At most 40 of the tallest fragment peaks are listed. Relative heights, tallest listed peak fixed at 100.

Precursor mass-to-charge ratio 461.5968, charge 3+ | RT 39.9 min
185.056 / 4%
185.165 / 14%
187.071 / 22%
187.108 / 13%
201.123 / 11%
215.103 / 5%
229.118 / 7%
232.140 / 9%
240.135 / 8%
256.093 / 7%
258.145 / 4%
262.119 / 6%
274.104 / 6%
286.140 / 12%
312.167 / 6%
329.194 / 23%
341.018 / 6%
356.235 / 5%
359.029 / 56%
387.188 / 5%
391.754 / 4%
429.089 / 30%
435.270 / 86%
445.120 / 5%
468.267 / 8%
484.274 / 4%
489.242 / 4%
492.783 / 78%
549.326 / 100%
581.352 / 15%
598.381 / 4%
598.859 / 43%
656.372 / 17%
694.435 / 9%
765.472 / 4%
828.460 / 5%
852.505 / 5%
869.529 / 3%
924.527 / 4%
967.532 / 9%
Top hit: ADVLDSALLRPGR
Certainty: 0.99
Other candidates: none in contention
Elemental formula: C59H103N19O19; Error: +0.6 ppm; Explained intensity: 79%; Backbone bonds with an ion: 10 of 12; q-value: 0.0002; Measured neutral mass: 1381.769 Da; Order not shown by the fragments: L9-R10, G12-R13
Peaks accounted for:
232.140 y2+
329.194 y3+
598.381 y5+
356.235 y6++
391.754 y7++
869.529 y8+
435.270 y8++
492.783 y9++
549.326 y10++
598.859 y11++
656.372 y12++
187.071 b2+
286.140 b3+
312.167 y3-NH3+
468.267 y4-NH3+
581.352 y5-NH3+
694.435 y6-NH3+
765.472 y7-NH3+
852.505 y8-NH3+
967.532 y9-NH3+
484.274 y9-NH3++
258.145 a3+
187.108 internal DV-CO
201.123 internal LD-CO
215.103 internal DV
229.118 internal LD
256.093 internal DSA-H2O
274.104 internal DSA
387.188 internal LDSA

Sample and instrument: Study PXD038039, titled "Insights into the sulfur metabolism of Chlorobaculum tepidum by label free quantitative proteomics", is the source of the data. The sample comes from Chlorobaculum tepidum TLS. The sample: material: extracellular sulfur globules; time: 20 hours post incubation. Digestion was done with trypsin. Fragmentation mode: HCD.